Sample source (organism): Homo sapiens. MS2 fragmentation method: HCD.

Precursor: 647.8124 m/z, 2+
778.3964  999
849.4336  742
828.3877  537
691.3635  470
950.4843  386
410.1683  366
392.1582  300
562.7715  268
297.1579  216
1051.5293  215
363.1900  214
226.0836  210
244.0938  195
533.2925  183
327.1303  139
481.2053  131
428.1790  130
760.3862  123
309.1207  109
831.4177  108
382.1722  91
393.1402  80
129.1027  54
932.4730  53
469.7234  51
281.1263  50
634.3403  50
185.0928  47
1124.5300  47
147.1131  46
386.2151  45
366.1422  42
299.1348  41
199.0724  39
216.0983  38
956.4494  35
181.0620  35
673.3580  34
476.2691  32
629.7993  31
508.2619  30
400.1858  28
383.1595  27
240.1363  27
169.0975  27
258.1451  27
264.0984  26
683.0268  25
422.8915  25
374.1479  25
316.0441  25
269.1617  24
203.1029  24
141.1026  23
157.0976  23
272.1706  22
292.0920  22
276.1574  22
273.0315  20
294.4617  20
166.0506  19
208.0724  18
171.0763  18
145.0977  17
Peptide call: ENTTASGTGLSEK
Reliability: secure
Modified residues: none; Molecular formula: C51H87N15O24; Precursor mass error: +4.2 ppm; Organism: Homo sapiens; Measured neutral mass: 1293.610 Da; Residues the ladder does not order: E1-N2
Fragment assignments: 147.1131 y1 | 276.1574 y2 | 363.1900 y3 | 476.2691 y4 | 533.2925 y5 | 634.3403 y6 | 691.3635 y7 | 778.3964 y8 | 849.4336 y9 | 950.4843 y10 | 1051.5293 y11 | 244.0938 b2 | 129.1027 y1-H2O | 258.1451 y2-H2O | 673.3580 y7-H2O | 760.3862 y8-H2O | 831.4177 y9-H2O | 932.4730 y10-H2O | 226.0836 b2-H2O | 327.1303 b3-H2O | 428.1790 b4-H2O | 216.0983 a2 | 185.0928 int TT-H2O | 203.1029 int TT